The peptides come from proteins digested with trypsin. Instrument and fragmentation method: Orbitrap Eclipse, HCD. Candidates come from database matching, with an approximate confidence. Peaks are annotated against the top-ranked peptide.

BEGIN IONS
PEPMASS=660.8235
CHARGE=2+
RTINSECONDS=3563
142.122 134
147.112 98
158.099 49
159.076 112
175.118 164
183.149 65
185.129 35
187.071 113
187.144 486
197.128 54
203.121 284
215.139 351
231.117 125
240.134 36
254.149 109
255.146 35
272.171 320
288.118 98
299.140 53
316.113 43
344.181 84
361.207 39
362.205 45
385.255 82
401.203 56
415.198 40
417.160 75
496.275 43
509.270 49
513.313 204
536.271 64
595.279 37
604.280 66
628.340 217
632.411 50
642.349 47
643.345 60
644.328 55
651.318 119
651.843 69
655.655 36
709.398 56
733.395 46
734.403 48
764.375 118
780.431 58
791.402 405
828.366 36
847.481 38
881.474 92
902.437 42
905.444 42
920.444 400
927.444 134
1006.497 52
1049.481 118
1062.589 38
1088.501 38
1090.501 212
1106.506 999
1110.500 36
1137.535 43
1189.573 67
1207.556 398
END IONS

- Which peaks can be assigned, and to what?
  175.12 = y1 | 272.17 = y2 | 385.26 = y3 | 513.31 = y4 | 628.34 = y5 | 791.40 = y6 | 920.44 = y7 | 1106.51 = y9 | 1207.56 = y10 | 604.28 = y10(2+) | 215.14 = b2 | 401.20 = b4 | 1049.48 = b9 | 255.15 = y2-17 | 902.44 = y7-18 | 1088.50 = y9-18 | 595.28 = y10-18(2+) | 197.13 = b2-18 | 254.15 = b3-18 | 187.14 = a2 | 159.08 = internal-TG | 187.07 = internal-GE | 288.12 = internal-TGE | 316.11 = internal-GEE | 417.16 = internal-TGEE

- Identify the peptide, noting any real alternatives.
  #1 ITGEEYDQLPR - 99%

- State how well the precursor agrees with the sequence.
  Compared with the calculated m/z (660.8251), the error amounts to -2.5 ppm.

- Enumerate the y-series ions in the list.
  y1, y2, y3, y4, y5, y6, y7, y9 and y10.